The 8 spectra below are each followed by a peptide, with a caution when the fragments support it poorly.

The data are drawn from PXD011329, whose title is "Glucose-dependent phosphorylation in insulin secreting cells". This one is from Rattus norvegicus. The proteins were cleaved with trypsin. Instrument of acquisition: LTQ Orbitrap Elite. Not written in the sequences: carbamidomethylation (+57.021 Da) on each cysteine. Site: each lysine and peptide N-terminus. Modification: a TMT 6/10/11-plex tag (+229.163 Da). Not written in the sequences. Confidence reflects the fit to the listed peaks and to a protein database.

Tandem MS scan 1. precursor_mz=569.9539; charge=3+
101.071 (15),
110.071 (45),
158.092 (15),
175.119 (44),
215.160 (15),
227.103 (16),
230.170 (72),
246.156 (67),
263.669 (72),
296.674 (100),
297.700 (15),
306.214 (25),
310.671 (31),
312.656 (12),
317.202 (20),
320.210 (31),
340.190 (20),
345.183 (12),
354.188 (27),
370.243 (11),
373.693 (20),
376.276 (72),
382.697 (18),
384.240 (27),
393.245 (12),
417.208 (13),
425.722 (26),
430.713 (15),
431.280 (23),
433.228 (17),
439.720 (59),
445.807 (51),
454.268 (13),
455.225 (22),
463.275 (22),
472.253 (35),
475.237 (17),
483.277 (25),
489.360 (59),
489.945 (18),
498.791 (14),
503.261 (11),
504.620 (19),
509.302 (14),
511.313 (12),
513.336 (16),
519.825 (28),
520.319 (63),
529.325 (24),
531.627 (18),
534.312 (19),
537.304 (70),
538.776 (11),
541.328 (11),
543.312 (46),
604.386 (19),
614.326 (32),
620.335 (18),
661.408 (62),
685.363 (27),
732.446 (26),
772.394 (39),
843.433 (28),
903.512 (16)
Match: SPS(ph)HSGNAGDLK (prob. 85%); alternatively S(ph)PSHSGNAGDLK (prob. 10%)
Localization is not certain.
PTMs: phosphorylation on S3 | Chemical formula: C63[13C]8H117N18[15N]2O26P | Monoisotopic mass: 1706.8395 Da | Explained intensity: 31%
Ion assignments (top candidate): 110.071 immonium H, 230.170 tag ion, 310.671 b4-98(2+), 317.202 b1, 354.188 b5-98(2+), 376.276 y1, 382.697 b6-98(2+), 439.720 b7-98(2+), 475.237 b8-98(2+), 483.277 b3-98, 489.360 y2, 604.386 y3, 620.335 b4-98, 661.408 y4, 732.446 y5, 903.512 y7

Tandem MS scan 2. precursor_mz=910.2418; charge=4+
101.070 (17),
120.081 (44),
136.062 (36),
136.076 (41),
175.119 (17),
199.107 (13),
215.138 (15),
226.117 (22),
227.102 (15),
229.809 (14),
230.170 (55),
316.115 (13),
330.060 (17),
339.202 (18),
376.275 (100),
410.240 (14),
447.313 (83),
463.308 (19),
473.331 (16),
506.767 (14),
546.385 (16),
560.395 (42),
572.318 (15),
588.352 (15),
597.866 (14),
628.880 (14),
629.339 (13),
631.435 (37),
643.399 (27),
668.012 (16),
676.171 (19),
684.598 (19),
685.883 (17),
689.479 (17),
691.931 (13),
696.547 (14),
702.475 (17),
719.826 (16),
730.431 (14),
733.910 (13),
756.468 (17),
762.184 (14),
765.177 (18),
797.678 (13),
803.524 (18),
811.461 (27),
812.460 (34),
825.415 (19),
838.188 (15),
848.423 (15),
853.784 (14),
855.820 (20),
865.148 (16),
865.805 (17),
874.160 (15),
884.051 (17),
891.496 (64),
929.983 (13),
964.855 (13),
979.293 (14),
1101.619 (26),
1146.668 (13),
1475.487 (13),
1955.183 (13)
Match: LSNVSS(ph)SGSINLLESPQLATLAEDVTAALAK (prob. 45%); alternatively LSNVSSS(ph)GSINLLESPQLATLAEDVTAALAK (prob. 30%); alternatively LSNVSSSGS(ph)INLLESPQLATLAEDVTAALAK (prob. 10%)
Localization is not certain.
Ion assignments (top candidate): 101.070 immonium Q, 230.170 tag ion, 316.115 int. AED, 339.202 int. PQL, 376.275 y1, 410.240 int. PQLA, 447.313 y2, 560.395 y3, 631.435 y4, 643.399 b4, 702.475 y5, 730.431 b5, 803.524 y6, 1146.668 y9

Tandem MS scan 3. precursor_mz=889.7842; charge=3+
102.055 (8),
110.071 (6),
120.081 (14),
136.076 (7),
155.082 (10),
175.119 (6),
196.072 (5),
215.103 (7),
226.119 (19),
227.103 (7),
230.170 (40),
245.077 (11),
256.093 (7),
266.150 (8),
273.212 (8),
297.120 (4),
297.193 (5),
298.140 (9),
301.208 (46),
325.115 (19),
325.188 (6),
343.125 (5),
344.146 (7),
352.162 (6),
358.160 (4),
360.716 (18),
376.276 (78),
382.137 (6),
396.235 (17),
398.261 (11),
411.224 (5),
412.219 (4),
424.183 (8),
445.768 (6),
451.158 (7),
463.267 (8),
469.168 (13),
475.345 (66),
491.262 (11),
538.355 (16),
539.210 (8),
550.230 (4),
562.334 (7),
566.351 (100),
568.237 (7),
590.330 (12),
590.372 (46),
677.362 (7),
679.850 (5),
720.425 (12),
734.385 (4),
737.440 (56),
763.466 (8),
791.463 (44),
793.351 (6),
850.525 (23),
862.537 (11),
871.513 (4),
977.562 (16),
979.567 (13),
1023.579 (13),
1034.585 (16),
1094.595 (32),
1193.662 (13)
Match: APPAPGAVSGSS(ph)GEVDELFDVK (prob. 55%); alternatively APPAPGAVSGS(ph)SGEVDELFDVK (prob. 45%)
Localization is not certain.
Ion assignments (top candidate): 102.055 immonium E, 120.081 immonium F, 155.082 int. PG, 215.103 int. VD, 226.119 int. APG, 230.170 tag ion, 245.077 int. DE, 266.150 int. PPA, 273.212 a1, 301.208 b1, 325.188 int. PGAV, 344.146 int. EVD, 358.160 int. DEL, 376.276 y1, 398.261 b2, 412.219 int. PGAVS, 475.345 y2, 491.262 int. PPAPGA, 538.355 a4, 566.351 b4, 590.372 y3, 720.425 b6, 737.440 y4, 763.466 a7, 791.463 b7, 850.525 y5, 977.562 b9, 979.567 y6, 1034.585 b10, 1094.595 y7, 1193.662 y8

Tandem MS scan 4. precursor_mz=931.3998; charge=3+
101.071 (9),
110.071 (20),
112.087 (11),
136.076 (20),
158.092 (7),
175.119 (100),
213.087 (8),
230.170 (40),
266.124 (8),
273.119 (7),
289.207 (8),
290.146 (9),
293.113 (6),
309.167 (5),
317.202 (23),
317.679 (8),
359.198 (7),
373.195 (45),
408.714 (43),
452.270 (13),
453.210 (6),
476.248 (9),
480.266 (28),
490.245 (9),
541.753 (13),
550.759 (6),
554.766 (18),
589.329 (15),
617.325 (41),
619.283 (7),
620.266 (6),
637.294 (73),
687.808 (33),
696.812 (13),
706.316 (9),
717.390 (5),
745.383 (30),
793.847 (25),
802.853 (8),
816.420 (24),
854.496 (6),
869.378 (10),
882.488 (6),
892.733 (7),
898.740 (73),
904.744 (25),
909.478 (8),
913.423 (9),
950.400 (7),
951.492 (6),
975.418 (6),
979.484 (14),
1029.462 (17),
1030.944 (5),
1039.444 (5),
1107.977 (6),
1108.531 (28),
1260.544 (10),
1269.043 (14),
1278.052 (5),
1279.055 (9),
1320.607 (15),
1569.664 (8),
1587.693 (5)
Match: SYHQAYEPDYEGRYS(ph)PSYDR (prob. 99%)
PTMs: phosphorylation on S15 | Chemical formula: C118[13C]4H168N30[15N]O43P | Monoisotopic mass: 2791.1754 Da | Explained intensity: 85%
Ion assignments: 101.071 immonium Q, 110.071 immonium H, 112.087 immonium R-17, 136.076 immonium Y, 158.092 y1-17, 175.119 y1, 213.087 int. PD, 230.170 tag ion, 266.124 int. HQ, 273.119 y2-17, 289.207 a1, 290.146 y2, 293.113 int. YE, 309.167 b3(2+), 317.202 b1, 373.195 b4(2+), 408.714 b5(2+), 452.270 a2, 453.210 y3, 480.266 b2, 490.245 b6(2+), 541.753 y9-98(2+), 554.766 b7(2+), 589.329 a3, 617.325 b3, 619.283 y5-18, 620.266 y5-17, 637.294 y5, 687.808 y11-98(2+), 706.316 y6-98, 717.390 a4, 745.383 b4, 793.847 y13-98(2+), 816.420 b5, 869.378 y7-98, 898.740 precursor-98(3+), 913.423 b13(2+), 951.492 a6, 975.418 y16-98(2+), 979.484 b6, 1029.462 b15-98(2+), 1039.444 y17-98(2+), 1107.977 y18-98(2+), 1108.531 b7, 1260.544 b19-98(2+), 1320.607 b9

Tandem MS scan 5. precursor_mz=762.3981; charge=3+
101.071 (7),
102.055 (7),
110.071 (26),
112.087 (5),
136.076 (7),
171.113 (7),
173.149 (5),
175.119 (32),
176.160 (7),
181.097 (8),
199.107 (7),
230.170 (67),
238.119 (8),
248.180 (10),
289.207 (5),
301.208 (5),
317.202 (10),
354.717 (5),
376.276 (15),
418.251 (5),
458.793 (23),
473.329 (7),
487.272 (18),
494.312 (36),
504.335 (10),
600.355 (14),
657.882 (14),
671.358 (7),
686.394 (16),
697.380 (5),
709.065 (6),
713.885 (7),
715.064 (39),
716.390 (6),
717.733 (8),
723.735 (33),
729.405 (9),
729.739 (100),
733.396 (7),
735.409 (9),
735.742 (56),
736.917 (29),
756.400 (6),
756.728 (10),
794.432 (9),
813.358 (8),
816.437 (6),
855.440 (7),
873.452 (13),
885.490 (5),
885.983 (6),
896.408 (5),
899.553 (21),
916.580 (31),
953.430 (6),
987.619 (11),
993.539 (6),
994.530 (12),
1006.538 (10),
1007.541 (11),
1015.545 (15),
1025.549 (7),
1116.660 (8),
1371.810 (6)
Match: STS(ph)IDTGPTEAPSSLKR (prob. 98%)
PTMs: phosphorylation on S3 | Chemical formula: C88[13C]8H164N23[15N]2O36P | Monoisotopic mass: 2284.1718 Da | Explained intensity: 57%
Ion assignments: 102.055 immonium E, 112.087 immonium R-17, 171.113 int. PT-28, 175.119 y1, 181.097 int. PT-18, 199.107 int. PT, 230.170 tag ion, 289.207 a1, 317.202 b1, 418.251 b2, 458.793 y6(2+), 487.272 b3-98, 494.312 y7(2+), 600.355 b4-98, 657.882 y10(2+), 686.394 y11(2+), 729.739 precursor-98(3+), 736.917 y12(2+), 756.400 precursor-18(3+), 756.728 precursor-17(3+), 794.432 y13(2+), 813.358 b5, 816.437 b6-98, 873.452 b7-98, 885.490 y15-98(2+), 899.553 y6-17, 916.580 y6, 987.619 y7, 1116.660 y8

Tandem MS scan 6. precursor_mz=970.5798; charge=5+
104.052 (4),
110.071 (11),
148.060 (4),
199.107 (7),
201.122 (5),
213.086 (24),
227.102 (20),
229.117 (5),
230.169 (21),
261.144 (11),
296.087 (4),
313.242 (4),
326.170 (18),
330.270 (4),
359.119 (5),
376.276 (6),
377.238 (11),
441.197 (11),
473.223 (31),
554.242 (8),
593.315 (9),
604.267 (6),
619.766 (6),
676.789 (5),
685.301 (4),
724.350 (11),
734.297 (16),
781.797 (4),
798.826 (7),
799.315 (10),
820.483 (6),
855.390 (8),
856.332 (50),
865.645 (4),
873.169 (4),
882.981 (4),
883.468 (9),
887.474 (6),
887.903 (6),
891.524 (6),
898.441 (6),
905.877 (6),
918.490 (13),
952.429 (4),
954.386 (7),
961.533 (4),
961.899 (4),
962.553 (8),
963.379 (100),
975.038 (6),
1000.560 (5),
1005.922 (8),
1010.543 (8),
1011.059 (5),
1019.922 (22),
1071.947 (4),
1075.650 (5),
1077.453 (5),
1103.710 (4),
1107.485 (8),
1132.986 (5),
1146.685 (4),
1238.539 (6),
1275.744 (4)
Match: FSEMMDHMGGDEDVDLPEVDGADDDS(ph)QDS(ph)DDEKMPDLE (prob. 99%)
PTMs: phosphorylation on S26 and phosphorylation on S29 | Chemical formula: C185[13C]8H294N44[15N]2O87P2S4 | Monoisotopic mass: 4847.8563 Da | Explained intensity: 74%
Ion assignments: 104.052 immonium M, 110.071 immonium H, 148.060 y1, 199.107 int. PE-28, 201.122 int. DL-28, 213.086 int. PD, 227.102 int. PE, 229.117 int. DL, 230.169 tag ion, 261.144 y2, 326.170 int. DLP, 359.119 int. GGDE, 377.238 b1, 441.197 int. PEVD, 473.223 y4, 554.242 b7(2+), 593.315 b3, 604.267 y5, 619.766 b8(2+), 676.789 b10(2+), 724.350 b4, 734.297 b11(2+), 798.826 b12(2+), 855.390 b5, 856.332 b13(2+), 905.877 b14(2+), 952.429 b6-18, 954.386 b15-18(2+), 961.533 y6, 963.379 b15(2+), 1019.922 b16(2+), 1107.485 b7, 1132.986 b18(2+), 1238.539 b8

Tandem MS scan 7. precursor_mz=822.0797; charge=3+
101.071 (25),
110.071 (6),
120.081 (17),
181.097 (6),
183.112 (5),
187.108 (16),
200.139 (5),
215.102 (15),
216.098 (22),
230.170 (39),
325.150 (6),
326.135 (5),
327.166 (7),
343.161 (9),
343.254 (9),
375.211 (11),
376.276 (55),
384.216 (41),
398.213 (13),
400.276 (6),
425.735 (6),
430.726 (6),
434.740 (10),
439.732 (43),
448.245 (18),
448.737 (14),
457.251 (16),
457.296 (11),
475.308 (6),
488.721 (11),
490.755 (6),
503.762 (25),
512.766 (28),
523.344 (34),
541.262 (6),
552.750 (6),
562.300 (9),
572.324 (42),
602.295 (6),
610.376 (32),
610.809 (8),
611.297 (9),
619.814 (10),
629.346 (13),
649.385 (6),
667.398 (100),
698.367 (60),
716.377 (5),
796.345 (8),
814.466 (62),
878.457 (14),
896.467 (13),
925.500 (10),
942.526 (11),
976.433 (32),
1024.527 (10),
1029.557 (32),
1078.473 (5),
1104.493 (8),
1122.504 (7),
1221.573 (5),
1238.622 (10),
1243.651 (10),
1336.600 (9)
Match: LGGDGS(ph)PTQVDVSQFGSFK (prob. 99%)
PTMs: phosphorylation on S6 | Chemical formula: C100[13C]8H169N24[15N]2O37P | Monoisotopic mass: 2463.2089 Da | Explained intensity: 68%
Ion assignments: 101.071 immonium Q, 120.081 immonium F, 187.108 int. VS, 215.102 int. VD, 216.098 int. SQ, 230.170 tag ion, 327.166 int. PTQ, 343.161 int. QVD, 343.254 b1, 376.276 y1, 400.276 b2, 457.296 b3, 523.344 y2, 541.262 int. PTQVD, 572.324 b4, 610.376 y3, 629.346 b5, 649.385 y4-18, 667.398 y4, 698.367 b6-98, 796.345 b6, 814.466 y5, 896.467 b8-98, 925.500 y6-17, 942.526 y6, 976.433 b8-18, 1024.527 b9-98, 1029.557 y7, 1104.493 b9-18, 1122.504 b9, 1221.573 b10, 1238.622 b11-98, 1243.651 y9, 1336.600 b11

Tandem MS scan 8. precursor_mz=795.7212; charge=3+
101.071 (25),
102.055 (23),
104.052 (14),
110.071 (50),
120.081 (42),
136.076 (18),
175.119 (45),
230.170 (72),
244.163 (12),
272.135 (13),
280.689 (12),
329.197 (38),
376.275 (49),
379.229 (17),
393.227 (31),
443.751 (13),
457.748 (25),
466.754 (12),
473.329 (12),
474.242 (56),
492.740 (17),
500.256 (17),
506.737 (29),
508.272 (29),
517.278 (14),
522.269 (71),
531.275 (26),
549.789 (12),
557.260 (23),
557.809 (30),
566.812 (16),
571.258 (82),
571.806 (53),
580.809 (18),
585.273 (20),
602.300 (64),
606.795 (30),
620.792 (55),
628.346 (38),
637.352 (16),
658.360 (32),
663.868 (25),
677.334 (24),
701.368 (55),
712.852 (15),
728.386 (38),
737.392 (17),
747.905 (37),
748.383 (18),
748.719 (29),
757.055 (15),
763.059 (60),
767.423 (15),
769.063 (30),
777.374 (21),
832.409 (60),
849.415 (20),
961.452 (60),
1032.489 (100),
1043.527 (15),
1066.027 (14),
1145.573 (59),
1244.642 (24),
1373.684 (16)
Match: TRTS(ph)QEEVLAEMVQGQNR (prob. 80%); alternatively TRT(ph)SQEEVLAEMVQGQNR (prob. 10%); alternatively T(ph)RTSQEEVLAEMVQGQNR (prob. 5%)
Localization is not certain.
Ion assignments (top candidate): 101.071 immonium Q, 102.055 immonium E, 104.052 immonium M, 175.119 y1, 230.170 tag ion, 244.163 b2(2+), 272.135 y2-17, 329.197 b4-98(2+), 393.227 b5-98(2+), 457.748 b6-98(2+), 474.242 y4, 506.737 b6(2+), 522.269 b7-98(2+), 571.258 b7(2+), 571.806 b8-98(2+), 585.273 y5-17, 602.300 y5, 620.792 b8(2+), 628.346 b9-98(2+), 663.868 b10-98(2+), 677.334 b9(2+), 701.368 y6, 712.852 b10(2+), 728.386 b11-98(2+), 763.059 precursor-98(3+), 777.374 b11(2+), 832.409 y7, 961.452 y8, 1032.489 y9, 1043.527 b7-98, 1145.573 y10, 1244.642 y11, 1373.684 y12